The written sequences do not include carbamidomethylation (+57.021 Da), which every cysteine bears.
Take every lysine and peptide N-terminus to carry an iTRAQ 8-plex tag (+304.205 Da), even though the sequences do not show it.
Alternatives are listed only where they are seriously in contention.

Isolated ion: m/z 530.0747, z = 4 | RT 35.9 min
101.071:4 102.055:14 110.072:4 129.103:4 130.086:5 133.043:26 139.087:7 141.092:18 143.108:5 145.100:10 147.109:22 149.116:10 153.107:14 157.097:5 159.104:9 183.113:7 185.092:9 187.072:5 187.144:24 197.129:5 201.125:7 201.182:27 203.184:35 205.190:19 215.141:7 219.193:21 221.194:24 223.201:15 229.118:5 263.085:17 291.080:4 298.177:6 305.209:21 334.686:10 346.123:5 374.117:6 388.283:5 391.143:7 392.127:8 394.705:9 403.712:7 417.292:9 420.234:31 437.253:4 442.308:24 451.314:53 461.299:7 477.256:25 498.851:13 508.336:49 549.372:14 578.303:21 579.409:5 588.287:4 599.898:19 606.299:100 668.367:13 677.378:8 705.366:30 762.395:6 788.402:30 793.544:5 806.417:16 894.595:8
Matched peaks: 606.299 b3; 451.314 y1; 420.234 b1; 705.366 b4; 788.402 b5-H2O; 477.256 b2; 442.308 y2^2; 578.303 a3; 305.209 cleaved tag; 599.898 y5^2; 806.417 b5; 102.055 E immonium; 549.372 y4^2; 498.851 y3^2; 588.287 b3-H2O
Putative IDs:
1. DGEVTLTTLKK [0.99]
Mods: only the fixed ones
Monoisotopic mass: 2116.2871 Da
Intensity explained: 43%

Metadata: Sample from Capra hircus. Sample details: strain: Anhui white goat; material: ovary; itraq mix: prepubertal and pubertal ovaries. Digested with trypsin. Measured on Q Exactive HF.